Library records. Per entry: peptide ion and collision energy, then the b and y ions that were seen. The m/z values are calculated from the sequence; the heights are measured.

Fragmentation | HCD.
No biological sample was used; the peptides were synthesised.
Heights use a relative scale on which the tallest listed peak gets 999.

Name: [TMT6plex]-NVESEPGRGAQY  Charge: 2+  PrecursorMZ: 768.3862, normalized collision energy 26
310.1397 [40] y2
344.2131 [190] b1
438.1983 [10] y4
443.2816 [190] b2
549.7907 [250] b8^2
572.3242 [320] b3
578.3014 [20] b9^2
594.2994 [10] y5
613.8200 [60] b10^2
659.3562 [90] b4
677.8492 [360] b11^2
748.3737 [929] y7
788.3987 [999] b5
877.4163 [50] y8
885.4515 [20] b6
942.4730 [20] b7
964.4483 [250] y9
1093.4908 [170] y10
1192.5593 [130] y11

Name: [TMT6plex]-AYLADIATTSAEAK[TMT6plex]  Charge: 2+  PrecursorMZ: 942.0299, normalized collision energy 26
301.2073 [390] b1
376.2757 [420] y1
447.3128 [569] y2
464.2707 [420] b2
576.3555 [220] y3
577.3547 [549] b3
647.3926 [190] y4
648.3918 [420] b4
734.4246 [250] y5
763.4188 [999] b5
835.4723 [230] y6
876.5028 [480] b6
936.5200 [360] y7
947.5400 [290] b7
1007.5571 [490] y8
1048.5876 [110] b8
1120.6411 [380] y9
1235.6681 [130] y10
1306.7052 [120] y11
1419.7892 [50] y12
1507.7842 [30] b13

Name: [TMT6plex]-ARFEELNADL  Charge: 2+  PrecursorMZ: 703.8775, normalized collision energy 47
132.1019 [320] y1
247.1288 [230] y2
301.2073 [280] b1
431.7346 [999] b5^2
457.3084 [160] b2
488.2767 [180] b6^2
545.2930 [310] y5
580.8167 [20] b8^2
604.3768 [50] b3
638.3302 [40] b9^2
733.4194 [220] b4
862.4620 [340] b5
975.5461 [70] b6
1089.5890 [90] b7

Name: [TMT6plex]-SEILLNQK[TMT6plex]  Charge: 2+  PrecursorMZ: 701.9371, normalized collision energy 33
317.2022 [380] b1
376.2757 [569] y1
446.2448 [999] b2
504.3343 [320] y2
559.3289 [729] b3
618.3773 [609] y3
672.4130 [649] b4
731.4613 [400] y4
785.4970 [320] b5
844.5453 [270] y5
899.5400 [130] b6
957.6295 [140] y6
1027.5985 [80] b7
1086.6720 [70] y7

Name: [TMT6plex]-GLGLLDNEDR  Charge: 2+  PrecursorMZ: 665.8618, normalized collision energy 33
175.1190 [999] y1
287.1917 [200] b1
290.1459 [559] y2
400.2757 [200] b2
419.1885 [30] y3
457.2972 [170] b3
533.2314 [859] y4
570.3813 [390] b4
648.2584 [60] y5
683.4653 [210] b5
761.3424 [50] y6
798.4922 [539] b6
874.4265 [20] y7
912.5352 [80] b7
931.4479 [100] y8
1041.5778 [120] b8
1044.5320 [40] y9
1156.6047 [200] b9

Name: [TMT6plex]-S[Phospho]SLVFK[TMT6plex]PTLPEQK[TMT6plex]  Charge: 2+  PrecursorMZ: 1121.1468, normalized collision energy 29
376.2757 [250] y1
397.1686 [90] b1
504.3343 [180] y2
597.2847 [70] b3
696.3531 [190] b4
699.9397 [80] y8^2
730.4297 [709] y4
773.4739 [150] y9^2
823.0081 [130] y10^2
879.5501 [50] y11^2
923.0662 [300] y12^2
933.5126 [100] b12^2
944.5614 [40] y6
1041.6141 [999] y7
1200.6794 [240] b6
1398.8721 [110] y8
1545.9404 [170] y9
1645.0089 [60] y10

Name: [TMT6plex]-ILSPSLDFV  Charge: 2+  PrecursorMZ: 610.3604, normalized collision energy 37
118.0863 [40] y1
265.1547 [310] y2
343.2543 [370] b1
456.3383 [400] b2
543.3704 [939] b3
727.4551 [549] b5
840.5392 [100] b6
955.5662 [999] b7
1102.6345 [20] b8

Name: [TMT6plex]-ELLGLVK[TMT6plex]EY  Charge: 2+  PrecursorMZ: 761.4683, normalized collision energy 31
359.2128 [689] b1
472.2969 [739] b2
585.3809 [719] b3
606.4100 [490] b7^2
642.4024 [330] b4
668.3817 [589] y3
670.9313 [889] b8^2
755.4865 [599] b5
767.4501 [440] y4
854.5549 [480] b6
880.5341 [190] y5
937.5556 [999] y6
1050.6396 [569] y7
1163.7238 [529] y8

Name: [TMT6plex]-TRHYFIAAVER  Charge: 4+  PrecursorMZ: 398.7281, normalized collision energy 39
175.1190 [579] y1
202.1186 [20] y3^2
208.7975 [20] b3^3
244.1631 [60] b2^2
304.1616 [380] y2
312.6926 [410] b3^2
331.2179 [20] b1
394.2242 [759] b4^2
403.2299 [430] y3
467.7585 [999] b5^2
474.2671 [509] y4
487.3190 [140] b2
524.3005 [280] b6^2
545.3042 [300] y5
559.8190 [110] b7^2
595.3376 [10] b8^2
624.3779 [40] b3
658.3882 [10] y6
787.4412 [40] b4
934.5096 [50] b5

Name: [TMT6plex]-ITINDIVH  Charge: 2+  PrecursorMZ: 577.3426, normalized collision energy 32
156.0768 [999] y1
255.1452 [260] y2
343.2543 [60] b1
368.2292 [30] y3
444.3019 [60] b2
557.3860 [90] b3
671.4290 [50] b4
786.4559 [679] b5
899.5400 [440] b6
998.6083 [360] b7

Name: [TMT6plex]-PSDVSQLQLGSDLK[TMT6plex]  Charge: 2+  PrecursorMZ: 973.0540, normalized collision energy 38
327.2230 [10] b1
376.2757 [519] y1
414.2550 [130] b2
489.3598 [819] y2
529.2819 [999] b3
604.3867 [80] y3
628.3503 [200] b4
691.4188 [70] y4
715.3824 [140] b5
748.4402 [220] y5
843.4410 [240] b6
861.5243 [140] y6
956.5250 [160] b7
989.5829 [80] y7
1084.5836 [160] b8
1102.6670 [60] y8
1197.6677 [50] b9
1230.7255 [20] y9
1254.6891 [20] b10
1317.7576 [50] y10
1416.8259 [30] y11
1456.7480 [50] b12

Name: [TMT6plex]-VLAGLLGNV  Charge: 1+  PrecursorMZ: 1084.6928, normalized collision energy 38
232.1292 [20] y2
289.1506 [10] y3
329.2386 [859] b1
402.2347 [10] y4
442.3227 [689] b2
513.3598 [470] b3
570.3813 [999] b4
683.4653 [509] b5
796.5494 [140] b6
853.5709 [60] b7
967.6138 [40] b8